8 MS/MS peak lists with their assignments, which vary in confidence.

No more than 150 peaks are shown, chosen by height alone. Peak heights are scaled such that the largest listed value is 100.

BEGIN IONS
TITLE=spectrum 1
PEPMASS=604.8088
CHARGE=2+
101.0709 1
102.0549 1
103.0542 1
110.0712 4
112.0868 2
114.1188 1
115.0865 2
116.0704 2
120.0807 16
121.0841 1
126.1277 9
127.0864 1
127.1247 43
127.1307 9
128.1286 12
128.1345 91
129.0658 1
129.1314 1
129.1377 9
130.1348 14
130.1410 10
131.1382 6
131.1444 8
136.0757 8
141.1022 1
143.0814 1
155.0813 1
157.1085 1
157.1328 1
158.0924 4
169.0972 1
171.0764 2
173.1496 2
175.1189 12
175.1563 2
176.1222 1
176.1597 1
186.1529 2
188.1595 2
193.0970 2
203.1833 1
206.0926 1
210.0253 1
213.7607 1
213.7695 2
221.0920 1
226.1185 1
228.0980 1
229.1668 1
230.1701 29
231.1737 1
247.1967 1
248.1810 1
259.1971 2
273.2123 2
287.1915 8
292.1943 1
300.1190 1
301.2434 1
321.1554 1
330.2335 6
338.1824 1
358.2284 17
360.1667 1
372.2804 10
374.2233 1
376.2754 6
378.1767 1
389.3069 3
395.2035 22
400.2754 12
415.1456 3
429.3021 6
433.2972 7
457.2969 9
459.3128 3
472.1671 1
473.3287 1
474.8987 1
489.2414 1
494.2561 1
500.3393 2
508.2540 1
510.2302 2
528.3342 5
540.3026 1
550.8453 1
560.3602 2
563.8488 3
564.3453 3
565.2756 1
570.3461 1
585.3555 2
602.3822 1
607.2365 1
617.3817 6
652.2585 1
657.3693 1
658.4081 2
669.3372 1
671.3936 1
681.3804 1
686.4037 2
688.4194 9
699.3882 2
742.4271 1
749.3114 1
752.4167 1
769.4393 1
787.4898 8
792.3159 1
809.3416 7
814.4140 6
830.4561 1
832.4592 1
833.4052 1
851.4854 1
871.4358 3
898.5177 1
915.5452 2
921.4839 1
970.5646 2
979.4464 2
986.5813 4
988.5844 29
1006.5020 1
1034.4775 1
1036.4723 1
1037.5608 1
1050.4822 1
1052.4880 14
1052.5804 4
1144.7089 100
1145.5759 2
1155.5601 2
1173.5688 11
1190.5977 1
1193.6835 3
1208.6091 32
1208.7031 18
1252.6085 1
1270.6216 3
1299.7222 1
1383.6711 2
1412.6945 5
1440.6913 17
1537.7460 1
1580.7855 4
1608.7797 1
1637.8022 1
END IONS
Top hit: [TMT6plex]-GIP[Oxidation]GEDGYR
Estimated probability: 75%
Other possibilities: another sequence or form 25%
Fragment annotation: 128.1345 [tag reporter], 127.1247 [tag reporter], 1208.6091 [precursor], 230.1701 [tag ion], 395.2035 [y3], 130.1348 [tag reporter], 400.2754 [b2], 128.1286 [tag reporter], 175.1189 [y1], 130.1410 [tag reporter], 372.2804 [a2], 129.1377 [tag reporter], 127.1307 [tag reporter], 126.1277 [tag reporter], 287.1915 [b1], 136.0757 [Imm-Y], 131.1444 [tag reporter], 809.3416 [y7], 814.4140 [b6], 131.1382 [tag reporter], 158.0924 [y1-17], 871.4358 [b7], 510.2302 [y4], 699.3882 [b5], 259.1971 [a1], 112.0868 [Imm-R-17], 378.1767 [y3-17], 102.0549 [Imm-E], 792.3159 [y7-17], 321.1554 [y2-17], 671.3936 [a5], 570.3461 [b4], 231.1737 [tag ion+i], 129.1314 [tag reporter], 681.3804 [b5-18], 176.1222 [y1+i], 157.1085 [y1-18], 338.1824 [y2]

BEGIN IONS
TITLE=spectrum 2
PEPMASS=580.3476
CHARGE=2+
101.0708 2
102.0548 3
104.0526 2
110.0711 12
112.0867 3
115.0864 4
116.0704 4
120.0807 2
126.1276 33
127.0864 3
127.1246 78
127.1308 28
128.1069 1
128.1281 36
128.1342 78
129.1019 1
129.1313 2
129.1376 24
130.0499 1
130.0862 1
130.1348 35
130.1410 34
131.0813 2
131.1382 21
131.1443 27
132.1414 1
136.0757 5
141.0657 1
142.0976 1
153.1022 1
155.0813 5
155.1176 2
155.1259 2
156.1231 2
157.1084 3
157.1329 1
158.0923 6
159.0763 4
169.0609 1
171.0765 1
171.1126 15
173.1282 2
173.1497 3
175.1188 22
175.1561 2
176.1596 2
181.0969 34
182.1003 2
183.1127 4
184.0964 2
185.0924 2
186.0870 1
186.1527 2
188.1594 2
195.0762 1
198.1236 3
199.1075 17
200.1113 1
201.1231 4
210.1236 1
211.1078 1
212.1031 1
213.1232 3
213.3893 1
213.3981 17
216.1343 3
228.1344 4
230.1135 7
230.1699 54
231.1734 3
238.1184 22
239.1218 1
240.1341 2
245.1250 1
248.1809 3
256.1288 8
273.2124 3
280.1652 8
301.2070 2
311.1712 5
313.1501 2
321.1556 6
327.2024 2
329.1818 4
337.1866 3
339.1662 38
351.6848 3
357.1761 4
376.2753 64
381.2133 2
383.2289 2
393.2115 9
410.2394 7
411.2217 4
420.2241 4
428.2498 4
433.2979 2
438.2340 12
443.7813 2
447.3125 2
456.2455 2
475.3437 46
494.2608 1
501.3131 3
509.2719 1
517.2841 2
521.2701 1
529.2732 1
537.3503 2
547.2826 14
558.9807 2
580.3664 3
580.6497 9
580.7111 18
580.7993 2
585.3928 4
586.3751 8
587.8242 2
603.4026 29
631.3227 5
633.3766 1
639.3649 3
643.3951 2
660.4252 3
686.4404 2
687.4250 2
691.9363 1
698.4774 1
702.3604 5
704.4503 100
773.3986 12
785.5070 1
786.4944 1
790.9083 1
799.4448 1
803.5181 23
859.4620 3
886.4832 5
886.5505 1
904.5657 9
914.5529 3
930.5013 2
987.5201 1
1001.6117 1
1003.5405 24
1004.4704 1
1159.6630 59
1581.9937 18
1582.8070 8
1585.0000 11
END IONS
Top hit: TGPTVTQVK[TMT6plex]
Estimated probability: 99%
Modified residues: a TMT 6/10/11-plex tag on K9
Theoretical neutral mass: 1158.6811 Da
Matched intensity: 69%
Cleavages seen: 7 of 8
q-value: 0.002
Source protein: Treacle protein (TCOF1, Q13428)
Protein's organism: Homo sapiens
Residues whose order the peaks leave open: T1-G2
Fragment annotation: 704.4503 [y4], 127.1246 [tag reporter], 128.1342 [tag reporter], 376.2753 [y1], 230.1699 [tag ion], 475.3437 [y2], 339.1662 [b4-18], 128.1281 [tag reporter], 130.1348 [tag reporter], 130.1410 [tag reporter], 181.0969 [int PT-18], 126.1276 [tag reporter], 603.4026 [y3], 127.1308 [tag reporter], 131.1443 [tag reporter], 129.1376 [tag reporter], 803.5181 [y5], 238.1184 [b3-18], 131.1382 [tag reporter], 199.1075 [int PT], 171.1126 [int PT-28], 438.2340 [b5-18], 904.5657 [y6], 586.3751 [y3-17], 256.1288 [b3], 230.1135 [int TQ], 155.0813 [int GP], 585.3928 [y3-18], 201.1231 [int TV], 357.1761 [b4], 159.0763 [b2], 428.2498 [a5], 329.1818 [a4], 183.1127 [int TV-18], 228.1344 [a3], 127.0864 [int GP-28], 231.1734 [tag ion+i], 501.3131 [y7(2+)], 443.7813 [y6-18(2+)], 129.1313 [tag reporter], 456.2455 [b5], 686.4404 [y4-18], 687.4250 [y4-17], 173.1282 [int TV-28], 182.1003 [int PT-18+i], 101.0708 [Imm-Q], 1001.6117 [y7], 212.1031 [int TQ-18], 886.5505 [y6-18], 239.1218 [b3-18+i], 785.5070 [y5-18], 786.4944 [y5-17], 200.1113 [int PT+i], 132.1414 [tag reporter+i], 141.0657 [b2-18]

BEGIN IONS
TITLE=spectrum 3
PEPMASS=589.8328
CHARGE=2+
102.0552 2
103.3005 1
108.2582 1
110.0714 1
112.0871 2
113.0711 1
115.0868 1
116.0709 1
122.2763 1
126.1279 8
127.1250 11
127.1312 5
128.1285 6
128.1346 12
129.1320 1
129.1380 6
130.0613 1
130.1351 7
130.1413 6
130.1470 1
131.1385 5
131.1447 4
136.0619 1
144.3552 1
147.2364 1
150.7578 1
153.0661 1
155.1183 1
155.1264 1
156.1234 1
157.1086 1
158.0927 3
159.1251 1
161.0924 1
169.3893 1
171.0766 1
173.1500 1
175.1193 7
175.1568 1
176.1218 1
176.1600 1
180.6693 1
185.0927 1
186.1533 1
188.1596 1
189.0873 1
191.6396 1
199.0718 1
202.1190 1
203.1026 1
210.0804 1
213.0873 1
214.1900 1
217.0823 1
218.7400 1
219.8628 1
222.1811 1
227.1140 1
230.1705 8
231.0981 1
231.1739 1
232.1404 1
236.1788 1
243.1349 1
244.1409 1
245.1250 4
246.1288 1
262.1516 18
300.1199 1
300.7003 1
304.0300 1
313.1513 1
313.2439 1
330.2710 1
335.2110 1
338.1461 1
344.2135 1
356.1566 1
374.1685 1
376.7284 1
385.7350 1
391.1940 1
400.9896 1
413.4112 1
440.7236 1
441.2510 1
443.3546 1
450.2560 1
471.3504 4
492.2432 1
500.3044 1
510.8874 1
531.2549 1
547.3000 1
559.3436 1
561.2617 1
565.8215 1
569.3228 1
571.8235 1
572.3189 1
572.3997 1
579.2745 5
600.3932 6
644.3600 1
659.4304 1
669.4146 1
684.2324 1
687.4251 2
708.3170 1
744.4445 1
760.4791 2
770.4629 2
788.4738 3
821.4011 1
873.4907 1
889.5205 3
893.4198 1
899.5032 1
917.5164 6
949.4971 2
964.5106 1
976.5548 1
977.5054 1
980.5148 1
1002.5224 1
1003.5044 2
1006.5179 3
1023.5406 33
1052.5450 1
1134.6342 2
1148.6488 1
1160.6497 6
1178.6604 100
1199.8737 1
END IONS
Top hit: [TMT6plex]-KLESTESR
Estimated probability: 70%
Other possibilities: K[TMT6plex]LESTESR 25%
The peaks do not settle the modification site.
Source protein: Prelamin-A/C (LMNA, P02545)
Protein's organism: Homo sapiens
Fragment annotation for the first candidate: 1178.6604 [precursor], 262.1516 [y2], 128.1346 [tag reporter], 127.1250 [tag reporter], 230.1705 [tag ion], 126.1279 [tag reporter], 175.1193 [y1], 130.1351 [tag reporter], 917.5164 [b6], 128.1285 [tag reporter], 600.3932 [b3], 130.1413 [tag reporter], 129.1380 [tag reporter], 127.1312 [tag reporter], 579.2745 [y5], 131.1385 [tag reporter], 471.3504 [b2], 131.1447 [tag reporter], 245.1250 [y2-17], 788.4738 [b5], 158.0927 [y1-17], 889.5205 [a6], 687.4251 [b4], 102.0552 [Imm-E], 760.4791 [a5], 112.0871 [Imm-R-17], 770.4629 [b5-18], 708.3170 [y6], 572.3997 [a3], 669.4146 [b4-18], 443.3546 [a2], 330.2710 [a1], 391.1940 [y3], 899.5032 [b6-18], 492.2432 [y4], 821.4011 [y7], 374.1685 [y3-17], 335.2110 [b4-18(2+)], 129.1320 [tag reporter], 659.4304 [a4], 157.1086 [y1-18], 246.1288 [y2-17+i], 385.7350 [b5-18(2+)], 450.2560 [b6-18(2+)], 344.2135 [b4(2+)], 244.1409 [y2-18], 231.1739 [tag ion+i], 561.2617 [y5-18], 176.1218 [y1+i], 130.1470 [tag reporter]

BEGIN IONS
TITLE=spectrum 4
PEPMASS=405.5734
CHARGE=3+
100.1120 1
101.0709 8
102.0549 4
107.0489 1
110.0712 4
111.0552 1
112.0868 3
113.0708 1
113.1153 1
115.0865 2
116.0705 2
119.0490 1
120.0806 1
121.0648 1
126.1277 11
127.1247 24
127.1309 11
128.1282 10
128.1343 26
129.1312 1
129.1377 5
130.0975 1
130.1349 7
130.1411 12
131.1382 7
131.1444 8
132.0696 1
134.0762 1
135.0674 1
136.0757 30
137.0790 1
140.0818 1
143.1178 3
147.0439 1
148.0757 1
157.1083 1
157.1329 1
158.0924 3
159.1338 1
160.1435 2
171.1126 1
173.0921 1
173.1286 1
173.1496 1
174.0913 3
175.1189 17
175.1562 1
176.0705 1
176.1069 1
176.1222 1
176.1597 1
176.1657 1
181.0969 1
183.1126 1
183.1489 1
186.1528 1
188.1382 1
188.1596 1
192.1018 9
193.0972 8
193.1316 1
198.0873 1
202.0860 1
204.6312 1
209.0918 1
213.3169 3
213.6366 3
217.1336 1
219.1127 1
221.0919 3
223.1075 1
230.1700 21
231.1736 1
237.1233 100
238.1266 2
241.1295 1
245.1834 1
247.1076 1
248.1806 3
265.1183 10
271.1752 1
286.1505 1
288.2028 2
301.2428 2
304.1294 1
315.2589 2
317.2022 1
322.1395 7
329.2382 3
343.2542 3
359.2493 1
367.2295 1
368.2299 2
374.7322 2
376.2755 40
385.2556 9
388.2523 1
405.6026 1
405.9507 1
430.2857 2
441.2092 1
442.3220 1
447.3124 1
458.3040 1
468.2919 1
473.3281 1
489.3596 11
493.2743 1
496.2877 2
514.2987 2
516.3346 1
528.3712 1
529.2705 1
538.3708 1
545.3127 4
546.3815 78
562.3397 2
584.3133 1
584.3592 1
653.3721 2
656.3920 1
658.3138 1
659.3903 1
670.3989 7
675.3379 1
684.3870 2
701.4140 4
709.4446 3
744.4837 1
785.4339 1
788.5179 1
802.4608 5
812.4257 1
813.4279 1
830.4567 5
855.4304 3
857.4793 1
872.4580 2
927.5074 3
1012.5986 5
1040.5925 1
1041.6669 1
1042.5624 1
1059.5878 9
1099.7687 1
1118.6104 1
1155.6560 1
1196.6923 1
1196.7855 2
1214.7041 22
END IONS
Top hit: [TMT6plex]-LSDREPLR
Estimated probability: 99%
Modified residues: a TMT 6/10/11-plex tag on the N-terminus
Theoretical neutral mass: 1213.6982 Da
Matched intensity: 39%
Cleavages seen: 7 of 7
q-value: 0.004
Source protein: Tyrosine-protein kinase JAK1 (JAK1, P23458)
Protein's organism: Homo sapiens
Peptide ends: one end was not made by the enzyme
Residues whose order the peaks leave open: none
Fragment annotation: 128.1343 [tag reporter], 127.1247 [tag reporter], 1214.7041 [precursor], 230.1700 [tag ion], 175.1189 [y1], 130.1411 [tag reporter], 126.1277 [tag reporter], 127.1309 [tag reporter], 128.1282 [tag reporter], 385.2556 [y3], 131.1444 [tag reporter], 131.1382 [tag reporter], 670.3989 [y5], 130.1349 [tag reporter], 830.4567 [b5], 1012.5986 [a7], 129.1377 [tag reporter], 802.4608 [a5], 545.3127 [b3], 701.4140 [b4], 102.0549 [Imm-E], 343.2542 [b1], 855.4304 [y7-17], 927.5074 [b6], 112.0868 [Imm-R-17], 158.0924 [y1-17], 514.2987 [y4], 684.3870 [b4-17], 368.2299 [y3-17], 430.2857 [b2], 872.4580 [y7], 653.3721 [y5-17], 288.2028 [y2], 496.2877 [y4-18], 315.2589 [a1], 231.1736 [tag ion+i], 193.1316 [y3(2+)], 271.1752 [y2-17], 813.4279 [b5-17], 1040.5925 [b7], 157.1083 [y1-18], 129.1312 [tag reporter]

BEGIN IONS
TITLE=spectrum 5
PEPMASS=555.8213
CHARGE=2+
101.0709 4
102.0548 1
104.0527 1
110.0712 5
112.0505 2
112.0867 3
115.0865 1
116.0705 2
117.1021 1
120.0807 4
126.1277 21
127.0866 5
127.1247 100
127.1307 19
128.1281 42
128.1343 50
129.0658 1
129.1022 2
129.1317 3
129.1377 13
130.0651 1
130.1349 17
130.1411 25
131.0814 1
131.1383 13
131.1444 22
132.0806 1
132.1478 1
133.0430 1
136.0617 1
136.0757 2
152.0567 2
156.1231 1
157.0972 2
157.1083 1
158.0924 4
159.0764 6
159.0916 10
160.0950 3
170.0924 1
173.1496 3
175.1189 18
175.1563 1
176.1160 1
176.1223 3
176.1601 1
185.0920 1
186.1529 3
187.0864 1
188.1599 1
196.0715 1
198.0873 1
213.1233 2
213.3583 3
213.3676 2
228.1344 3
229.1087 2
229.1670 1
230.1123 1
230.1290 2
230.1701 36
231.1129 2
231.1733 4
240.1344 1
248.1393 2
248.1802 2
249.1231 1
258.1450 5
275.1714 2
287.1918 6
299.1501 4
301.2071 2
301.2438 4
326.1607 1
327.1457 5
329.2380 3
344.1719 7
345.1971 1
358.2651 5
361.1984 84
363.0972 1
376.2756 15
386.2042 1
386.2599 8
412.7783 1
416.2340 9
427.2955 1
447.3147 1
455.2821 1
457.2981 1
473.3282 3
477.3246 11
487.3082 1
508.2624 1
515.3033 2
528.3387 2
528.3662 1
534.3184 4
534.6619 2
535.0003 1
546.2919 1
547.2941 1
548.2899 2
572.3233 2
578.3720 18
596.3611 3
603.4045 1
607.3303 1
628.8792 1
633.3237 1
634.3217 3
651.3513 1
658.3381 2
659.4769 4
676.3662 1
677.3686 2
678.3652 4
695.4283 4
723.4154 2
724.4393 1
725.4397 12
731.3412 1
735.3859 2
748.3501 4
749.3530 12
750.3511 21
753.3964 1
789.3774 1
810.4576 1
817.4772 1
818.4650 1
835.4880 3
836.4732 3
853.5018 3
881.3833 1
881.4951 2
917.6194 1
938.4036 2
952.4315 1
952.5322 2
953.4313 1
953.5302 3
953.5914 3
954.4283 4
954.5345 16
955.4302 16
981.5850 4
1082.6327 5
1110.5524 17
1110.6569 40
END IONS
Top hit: TGVQFTTK[TMT6plex]
Estimated probability: 99%
Modified residues: a TMT 6/10/11-plex tag on K8
Theoretical neutral mass: 1109.6284 Da
Matched intensity: 50%
Cleavages seen: 6 of 7
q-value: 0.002
Source protein: Signal transducer and activator of transcription 3 (STAT3, P40763)
Protein's organism: Homo sapiens
Residues whose order the peaks leave open: T1-G2
Fragment annotation: 127.1247 [tag reporter], 128.1343 [tag reporter], 128.1281 [tag reporter], 230.1701 [tag ion], 130.1411 [tag reporter], 131.1444 [tag reporter], 126.1277 [tag reporter], 127.1307 [tag reporter], 578.3720 [y3], 130.1349 [tag reporter], 376.2756 [y1], 129.1377 [tag reporter], 131.1383 [tag reporter], 725.4397 [y4], 477.3246 [y2], 159.0764 [b2], 358.2651 [y1-18], 258.1450 [b3], 101.0709 [Imm-Q], 231.1733 [tag ion+i], 120.0807 [Imm-F], 835.4880 [y5-18], 129.1317 [tag reporter], 836.4732 [y5-17], 853.5018 [y5], 634.3217 [b6], 386.2042 [b4], 240.1344 [b3-18], 132.1478 [tag reporter+i]

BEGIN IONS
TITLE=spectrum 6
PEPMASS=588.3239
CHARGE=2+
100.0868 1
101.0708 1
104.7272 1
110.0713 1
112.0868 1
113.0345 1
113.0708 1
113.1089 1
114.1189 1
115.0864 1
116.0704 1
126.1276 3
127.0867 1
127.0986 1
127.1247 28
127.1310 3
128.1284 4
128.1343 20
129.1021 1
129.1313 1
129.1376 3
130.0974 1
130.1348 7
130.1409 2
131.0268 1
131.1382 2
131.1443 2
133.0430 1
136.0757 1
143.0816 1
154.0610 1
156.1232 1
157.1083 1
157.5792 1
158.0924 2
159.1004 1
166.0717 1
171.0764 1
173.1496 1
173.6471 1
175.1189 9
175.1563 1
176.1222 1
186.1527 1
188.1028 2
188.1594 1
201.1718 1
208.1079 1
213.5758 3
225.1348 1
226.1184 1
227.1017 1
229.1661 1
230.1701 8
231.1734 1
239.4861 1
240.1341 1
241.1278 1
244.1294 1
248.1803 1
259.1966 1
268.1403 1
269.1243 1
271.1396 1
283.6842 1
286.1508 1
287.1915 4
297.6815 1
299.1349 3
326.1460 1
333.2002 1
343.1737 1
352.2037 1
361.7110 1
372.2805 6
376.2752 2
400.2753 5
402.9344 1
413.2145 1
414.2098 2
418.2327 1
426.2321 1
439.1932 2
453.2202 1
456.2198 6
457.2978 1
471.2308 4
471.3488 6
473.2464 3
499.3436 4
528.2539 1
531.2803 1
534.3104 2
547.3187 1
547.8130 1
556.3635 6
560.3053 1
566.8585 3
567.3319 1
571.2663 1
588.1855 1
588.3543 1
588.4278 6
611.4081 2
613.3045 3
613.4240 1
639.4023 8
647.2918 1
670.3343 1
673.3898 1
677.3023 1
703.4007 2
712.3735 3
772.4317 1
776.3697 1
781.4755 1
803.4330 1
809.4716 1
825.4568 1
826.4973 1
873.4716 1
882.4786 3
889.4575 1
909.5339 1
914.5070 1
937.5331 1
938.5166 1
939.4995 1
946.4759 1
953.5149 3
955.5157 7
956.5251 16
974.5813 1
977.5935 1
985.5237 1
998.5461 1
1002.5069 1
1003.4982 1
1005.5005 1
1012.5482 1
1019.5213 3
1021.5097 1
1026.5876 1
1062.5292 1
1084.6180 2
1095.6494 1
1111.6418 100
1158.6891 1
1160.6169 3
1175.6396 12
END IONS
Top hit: [TMT6plex]-GIVGM[Oxidation]P[Oxidation]GQR
Estimated probability: 75%
Other possibilities: another sequence or form 25%
Fragment annotation: 127.1247 [tag reporter], 128.1343 [tag reporter], 1175.6396 [precursor], 175.1189 [y1], 230.1701 [tag ion], 639.4023 [b5-64], 130.1348 [tag reporter], 556.3635 [b4], 471.3488 [a3], 372.2805 [a2], 456.2198 [y4-17], 400.2753 [b2], 287.1915 [b1], 128.1284 [tag reporter], 499.3436 [b3], 712.3735 [y7-64], 126.1276 [tag reporter], 473.2464 [y4], 613.3045 [y6-64], 127.1310 [tag reporter], 129.1376 [tag reporter], 299.1349 [int P[Oxidation]GQ], 703.4007 [b5], 130.1409 [tag reporter], 131.1382 [tag reporter], 158.0924 [y1-17], 131.1443 [tag reporter], 286.1508 [y2-17], 937.5331 [b8-64], 112.0868 [Imm-R-17], 809.4716 [b7-64], 101.0708 [Imm-Q], 825.4568 [y8-64], 259.1966 [a1], 343.1737 [y3-17], 129.1313 [tag reporter], 157.1083 [y1-18], 176.1222 [y1+i], 873.4716 [b7], 231.1734 [tag ion+i], 776.3697 [y7], 889.4575 [y8], 677.3023 [y6]

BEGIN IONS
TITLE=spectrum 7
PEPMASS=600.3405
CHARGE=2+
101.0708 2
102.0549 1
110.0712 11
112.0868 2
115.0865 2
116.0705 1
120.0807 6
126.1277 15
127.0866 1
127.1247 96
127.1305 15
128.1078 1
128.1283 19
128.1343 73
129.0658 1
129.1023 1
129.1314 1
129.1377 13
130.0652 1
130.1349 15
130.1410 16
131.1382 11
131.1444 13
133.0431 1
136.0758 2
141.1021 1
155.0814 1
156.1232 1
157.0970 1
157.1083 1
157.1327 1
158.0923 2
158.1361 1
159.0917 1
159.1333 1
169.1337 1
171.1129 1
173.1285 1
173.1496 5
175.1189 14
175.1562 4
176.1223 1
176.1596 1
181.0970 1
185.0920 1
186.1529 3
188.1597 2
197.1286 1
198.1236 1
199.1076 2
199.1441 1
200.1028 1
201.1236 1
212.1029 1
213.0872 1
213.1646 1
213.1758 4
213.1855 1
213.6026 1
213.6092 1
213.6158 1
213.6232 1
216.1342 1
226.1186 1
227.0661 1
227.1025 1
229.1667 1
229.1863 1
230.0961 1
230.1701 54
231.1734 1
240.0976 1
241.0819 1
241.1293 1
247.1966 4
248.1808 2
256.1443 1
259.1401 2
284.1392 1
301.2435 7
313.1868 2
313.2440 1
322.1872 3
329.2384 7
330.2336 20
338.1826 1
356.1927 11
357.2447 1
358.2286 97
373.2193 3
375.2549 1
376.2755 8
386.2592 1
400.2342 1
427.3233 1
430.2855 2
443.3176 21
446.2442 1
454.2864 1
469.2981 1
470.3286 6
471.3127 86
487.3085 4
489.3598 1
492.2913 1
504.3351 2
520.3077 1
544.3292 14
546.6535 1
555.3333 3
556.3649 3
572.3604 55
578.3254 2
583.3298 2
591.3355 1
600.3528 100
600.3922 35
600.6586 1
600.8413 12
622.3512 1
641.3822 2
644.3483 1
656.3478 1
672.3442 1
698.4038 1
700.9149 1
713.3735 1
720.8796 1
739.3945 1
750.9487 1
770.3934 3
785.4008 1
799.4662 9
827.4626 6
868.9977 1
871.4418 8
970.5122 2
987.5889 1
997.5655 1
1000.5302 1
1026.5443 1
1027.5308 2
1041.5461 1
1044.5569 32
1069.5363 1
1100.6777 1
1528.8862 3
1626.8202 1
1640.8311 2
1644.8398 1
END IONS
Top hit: [TMT6plex]-VTGGPWPTR
Estimated probability: 90%
Modified residues: a TMT 6/10/11-plex tag on the N-terminus
Theoretical neutral mass: 1198.6661 Da
Matched intensity: 42%
Cleavages seen: 7 of 8
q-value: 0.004
Source protein: Marginal zone B- and B1-cell-specific protein (MZB1, Q8WU39)
Protein's organism: Homo sapiens
Peptide ends: one end was not made by the enzyme
Residues whose order the peaks leave open: P7-T8
Fragment annotation: 127.1247 [tag reporter], 128.1343 [tag reporter], 230.1701 [tag ion], 128.1283 [tag reporter], 130.1410 [tag reporter], 130.1349 [tag reporter], 126.1277 [tag reporter], 127.1305 [tag reporter], 175.1189 [y1], 544.3292 [b4], 131.1444 [tag reporter], 129.1377 [tag reporter], 131.1382 [tag reporter], 356.1927 [y3-17], 799.4662 [a6], 871.4418 [y8], 301.2435 [a1], 329.2384 [b1], 827.4626 [b6], 487.3085 [b3], 373.2193 [y3], 770.3934 [y7], 158.0923 [y1-17], 259.1401 [y2-17], 430.2855 [b2], 641.3822 [b5], 112.0868 [Imm-R-17], 129.1314 [tag reporter], 656.3478 [y5], 231.1734 [tag ion+i], 591.3355 [precursor-18(2+)], 713.3735 [y6], 159.0917 [Imm-W], 157.1083 [y1-18], 469.2981 [b3-18], 176.1223 [y1+i]

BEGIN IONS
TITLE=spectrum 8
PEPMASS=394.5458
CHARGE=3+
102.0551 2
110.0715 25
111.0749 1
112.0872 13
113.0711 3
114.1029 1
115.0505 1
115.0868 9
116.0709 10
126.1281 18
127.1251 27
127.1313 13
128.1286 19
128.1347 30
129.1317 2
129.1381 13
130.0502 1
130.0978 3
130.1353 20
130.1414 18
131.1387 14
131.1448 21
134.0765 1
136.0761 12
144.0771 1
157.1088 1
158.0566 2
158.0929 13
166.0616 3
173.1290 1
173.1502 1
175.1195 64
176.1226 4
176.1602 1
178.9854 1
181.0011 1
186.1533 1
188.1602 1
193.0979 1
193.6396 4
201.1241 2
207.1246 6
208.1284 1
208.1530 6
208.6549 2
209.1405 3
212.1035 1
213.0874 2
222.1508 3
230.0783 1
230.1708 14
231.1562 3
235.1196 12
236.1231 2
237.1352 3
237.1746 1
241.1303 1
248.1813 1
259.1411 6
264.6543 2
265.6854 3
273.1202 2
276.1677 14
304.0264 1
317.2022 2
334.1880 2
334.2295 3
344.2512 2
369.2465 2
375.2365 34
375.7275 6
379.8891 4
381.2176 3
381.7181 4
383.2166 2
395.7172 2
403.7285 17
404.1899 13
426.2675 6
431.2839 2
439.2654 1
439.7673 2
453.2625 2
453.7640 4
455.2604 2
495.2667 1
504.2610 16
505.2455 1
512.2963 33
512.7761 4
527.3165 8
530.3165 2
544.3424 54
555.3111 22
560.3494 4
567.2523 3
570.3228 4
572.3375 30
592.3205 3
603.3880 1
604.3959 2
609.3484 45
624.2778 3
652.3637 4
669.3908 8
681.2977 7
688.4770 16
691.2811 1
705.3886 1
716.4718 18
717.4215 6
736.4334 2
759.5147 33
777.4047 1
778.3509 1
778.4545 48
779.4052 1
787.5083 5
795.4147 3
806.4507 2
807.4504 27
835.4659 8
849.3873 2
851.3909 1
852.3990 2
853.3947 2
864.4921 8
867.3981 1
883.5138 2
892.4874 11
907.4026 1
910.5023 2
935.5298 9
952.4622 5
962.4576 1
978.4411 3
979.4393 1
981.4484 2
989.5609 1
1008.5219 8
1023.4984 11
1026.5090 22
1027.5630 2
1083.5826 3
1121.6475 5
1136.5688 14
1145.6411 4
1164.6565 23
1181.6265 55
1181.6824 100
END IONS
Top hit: [TMT6plex]-SR[Dimethyl]GGYGGDR
Estimated probability: 90%
Modified residues: a TMT 6/10/11-plex tag on the N-terminus and dimethylation on R2
Theoretical neutral mass: 1180.6152 Da
Matched intensity: 34%
Cleavages seen: 8 of 8
Source protein: TATA-binding protein-associated factor 2N (TAF15, Q92804)
Protein's organism: Homo sapiens
Residues whose order the peaks leave open: none
Fragment annotation: 175.1195 [y1], 1181.6265 [precursor], 128.1347 [tag reporter], 127.1251 [tag reporter], 131.1448 [tag reporter], 130.1353 [tag reporter], 128.1286 [tag reporter], 126.1281 [tag reporter], 130.1414 [tag reporter], 504.2610 [b8(2+)], 230.1708 [tag ion], 131.1387 [tag reporter], 127.1313 [tag reporter], 158.0929 [y1-17], 112.0872 [Imm-R-17], 404.1899 [y4], 129.1381 [tag reporter], 136.0761 [Imm-Y], 892.4874 [b7], 864.4921 [a7], 835.4659 [b6], 681.2977 [y7], 176.1226 [y1+i], 567.2523 [y5], 624.2778 [y6], 317.2022 [b1], 129.1317 [tag reporter], 273.1202 [y2-17], 157.1088 [y1-18]

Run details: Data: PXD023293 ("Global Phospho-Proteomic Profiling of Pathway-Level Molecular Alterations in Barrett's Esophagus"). Material from Homo sapiens was analysed. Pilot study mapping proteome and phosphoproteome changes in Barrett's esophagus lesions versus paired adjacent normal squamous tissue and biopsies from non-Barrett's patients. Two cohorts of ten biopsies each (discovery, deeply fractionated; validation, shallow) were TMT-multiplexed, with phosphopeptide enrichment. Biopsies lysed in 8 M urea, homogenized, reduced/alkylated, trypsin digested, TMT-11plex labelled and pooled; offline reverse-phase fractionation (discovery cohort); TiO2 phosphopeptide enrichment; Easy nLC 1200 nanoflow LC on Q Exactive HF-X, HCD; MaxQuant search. The proteins were cleaved with trypsin. Note that the instrument was Q Exactive HF-X. Note that fragments of known charge are reported as if singly charged.